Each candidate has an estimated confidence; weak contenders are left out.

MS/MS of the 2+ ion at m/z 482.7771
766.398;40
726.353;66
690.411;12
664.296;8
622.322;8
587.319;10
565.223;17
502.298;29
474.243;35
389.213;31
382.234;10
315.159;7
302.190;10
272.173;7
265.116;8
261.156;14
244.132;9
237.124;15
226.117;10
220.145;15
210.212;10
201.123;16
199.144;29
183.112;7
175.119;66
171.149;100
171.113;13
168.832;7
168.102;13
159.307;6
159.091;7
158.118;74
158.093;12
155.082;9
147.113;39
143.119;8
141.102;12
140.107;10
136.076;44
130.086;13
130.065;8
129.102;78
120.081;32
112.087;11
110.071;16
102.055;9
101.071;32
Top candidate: VVTYLGANK (high, 99%)
Mods: none | Precursor mass error: +0.7 ppm | Share of listed intensity explained: 37% | Cleavages seen: 5 of 8 | Protein match: Enoyl reductase (ER) domain-containing protein (PTTT1_LOCUS30140, A0A8J9X4U1) | Position in protein: 88-96 | Organism: Phaeodactylum tricornutum | Neutral mass: 963.540 Da
Fragment matches:
y1	147.113
y2	261.156
y4	389.213
y5	502.298
b2	199.144
y1-H2O	129.102
y1-NH3	130.086
y2-NH3	244.132
a2	171.149
imm Y	136.076

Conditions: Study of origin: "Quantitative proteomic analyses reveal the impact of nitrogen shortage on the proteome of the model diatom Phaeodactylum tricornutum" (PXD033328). The sample was sourced from Phaeodactylum tricornutum. Experimental condition: strain: Pt1 CCMP2561; material: cells; time: 7 days. The protease used was trypsin. Mass spectrometer Q Exactive HF, fragmentation HCD.